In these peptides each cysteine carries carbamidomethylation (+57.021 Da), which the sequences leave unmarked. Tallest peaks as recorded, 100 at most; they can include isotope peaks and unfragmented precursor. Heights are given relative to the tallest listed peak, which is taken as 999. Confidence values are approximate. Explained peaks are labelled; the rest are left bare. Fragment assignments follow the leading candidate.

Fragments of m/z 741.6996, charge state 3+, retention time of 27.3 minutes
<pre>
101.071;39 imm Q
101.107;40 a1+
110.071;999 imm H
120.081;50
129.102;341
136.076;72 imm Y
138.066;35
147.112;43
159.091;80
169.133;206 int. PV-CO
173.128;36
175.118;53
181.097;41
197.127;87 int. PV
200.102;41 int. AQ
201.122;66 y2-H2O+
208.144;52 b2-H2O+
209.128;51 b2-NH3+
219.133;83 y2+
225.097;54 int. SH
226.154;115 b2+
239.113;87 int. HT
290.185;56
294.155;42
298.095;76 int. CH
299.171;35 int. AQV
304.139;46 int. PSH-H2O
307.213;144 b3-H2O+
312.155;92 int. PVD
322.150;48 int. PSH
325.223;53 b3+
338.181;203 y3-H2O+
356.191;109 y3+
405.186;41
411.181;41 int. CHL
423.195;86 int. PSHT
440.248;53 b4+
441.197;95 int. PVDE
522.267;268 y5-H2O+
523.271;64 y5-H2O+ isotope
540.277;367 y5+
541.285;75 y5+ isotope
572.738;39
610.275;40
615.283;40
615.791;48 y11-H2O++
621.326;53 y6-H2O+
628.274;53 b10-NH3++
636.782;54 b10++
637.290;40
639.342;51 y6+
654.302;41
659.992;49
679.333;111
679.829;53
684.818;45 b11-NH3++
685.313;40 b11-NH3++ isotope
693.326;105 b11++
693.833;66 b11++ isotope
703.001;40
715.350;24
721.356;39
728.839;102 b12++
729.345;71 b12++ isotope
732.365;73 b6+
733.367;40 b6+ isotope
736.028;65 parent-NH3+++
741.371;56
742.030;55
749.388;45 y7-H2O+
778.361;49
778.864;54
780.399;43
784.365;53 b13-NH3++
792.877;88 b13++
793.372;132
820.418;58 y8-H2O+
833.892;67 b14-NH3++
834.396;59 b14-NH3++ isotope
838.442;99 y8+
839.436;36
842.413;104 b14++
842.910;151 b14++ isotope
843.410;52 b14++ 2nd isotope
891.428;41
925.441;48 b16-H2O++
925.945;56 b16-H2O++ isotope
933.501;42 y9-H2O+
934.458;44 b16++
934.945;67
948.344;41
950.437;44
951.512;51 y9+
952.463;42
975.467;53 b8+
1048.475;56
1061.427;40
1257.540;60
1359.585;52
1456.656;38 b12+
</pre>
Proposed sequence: KPVDEYKDCHLAQVPSHTV (confidence 0.99)
Molecular formula: C97H151N27O31S
Calculated monoisotopic mass: 2222.0790 Da
Error: -0.9 ppm
Explained intensity: 73%
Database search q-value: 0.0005
Residues whose order the peaks leave open: K1-P2, E5-Y6, K7-D8, C9-H10, P15-S16, T18-V19

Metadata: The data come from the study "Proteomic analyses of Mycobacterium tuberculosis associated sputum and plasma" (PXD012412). Organisms in this study: Mycobacterium tuberculosis and Homo sapiens. Experimental condition: extract: FASP tryptic digest. The digesting enzyme was trypsin. Mass spectrometer Q Exactive, fragmentation HCD.